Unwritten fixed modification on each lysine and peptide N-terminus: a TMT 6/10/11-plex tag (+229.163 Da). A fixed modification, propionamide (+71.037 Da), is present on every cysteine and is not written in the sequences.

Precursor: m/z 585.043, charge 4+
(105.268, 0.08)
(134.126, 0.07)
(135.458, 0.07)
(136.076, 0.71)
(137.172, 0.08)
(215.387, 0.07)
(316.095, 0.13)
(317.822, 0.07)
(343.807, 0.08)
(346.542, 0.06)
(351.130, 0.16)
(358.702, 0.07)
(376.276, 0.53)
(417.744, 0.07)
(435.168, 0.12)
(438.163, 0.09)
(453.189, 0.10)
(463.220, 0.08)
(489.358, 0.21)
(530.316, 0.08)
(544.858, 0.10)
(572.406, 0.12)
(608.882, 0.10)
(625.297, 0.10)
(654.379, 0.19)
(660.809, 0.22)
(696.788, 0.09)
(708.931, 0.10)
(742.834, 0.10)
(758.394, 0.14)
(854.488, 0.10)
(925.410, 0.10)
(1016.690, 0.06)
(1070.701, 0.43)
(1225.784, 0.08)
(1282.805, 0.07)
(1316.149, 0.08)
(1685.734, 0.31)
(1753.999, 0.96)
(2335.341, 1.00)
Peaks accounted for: Y immonium (136.076), y1 (376.276), y2 (489.358), b8++ (625.297), b9++ (660.809), y5 (854.488), b12 (1685.734)
Peptide matches:
#1 HVQSM[+15.9949]YEEAYSDYLK - 0.90
Elemental formula: C99[13C]8H159N21[15N]2O33S | Share of listed intensity explained: 30% | Backbone bonds with an ion: 6 of 14 | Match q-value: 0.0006 | From protein: Tetraspanin-2 (Tspan2, Q922J6) | Position in protein: 119-133 | Precursor neutral mass: 2336.143 Da | Order not fixed by the main ion series: H1-E8, S11-D12

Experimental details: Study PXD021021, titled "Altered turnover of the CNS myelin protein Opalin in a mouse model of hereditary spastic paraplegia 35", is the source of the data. The sample under study is from Mus musculus. The sample: material: brain myelin; mixed conditions: wild type and FA2H knockout at 6, 13 and 17 months. Proteolysis was carried out with trypsin. MS used: LTQ Orbitrap Velos. The peak lists were processed by MaxQuant, which moves fragments of known charge to their 1+ m/z.